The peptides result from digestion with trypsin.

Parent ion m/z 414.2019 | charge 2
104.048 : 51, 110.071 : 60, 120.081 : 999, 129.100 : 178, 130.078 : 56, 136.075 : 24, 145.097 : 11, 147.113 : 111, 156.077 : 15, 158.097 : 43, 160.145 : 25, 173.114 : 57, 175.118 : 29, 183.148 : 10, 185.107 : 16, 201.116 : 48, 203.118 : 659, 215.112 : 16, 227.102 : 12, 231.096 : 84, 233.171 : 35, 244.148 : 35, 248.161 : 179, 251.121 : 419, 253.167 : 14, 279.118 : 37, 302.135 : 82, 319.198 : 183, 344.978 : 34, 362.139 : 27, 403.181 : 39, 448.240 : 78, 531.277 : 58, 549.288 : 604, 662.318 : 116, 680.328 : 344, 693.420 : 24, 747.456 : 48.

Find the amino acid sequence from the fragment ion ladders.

Given a precursor m/z of 414.2019 and a charge of 2+, the neutral mass equals 826.389 Da.

y series, C-terminal residue first, counted from water plus a proton (19.018):
y1 147.113: +128.095 = K
y2 248.161: +101.048 = T
y3 319.198: +71.037 = A
y4 448.240: +129.042 = E
y5 549.288: +101.048 = T
y6 680.328: +131.040 = M
What is left from the last y ion to MH+: 147.07 = F

The peptide comes out as FMTEATK, calculated mass 826.389 Da.

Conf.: 99%
Assigned peaks: immonium F 120.08, y(5) 549.29, a(2) 251.12, y(6) 680.33, y(3) 319.20, y(2) 248.16, y(6)-18 662.32, y(1) 147.11, internal TE 231.10, internal TEA 302.14, y(4) 448.24, y(5)-18 531.28, internal TEAT 403.18, b(2) 279.12, internal MTE 362.14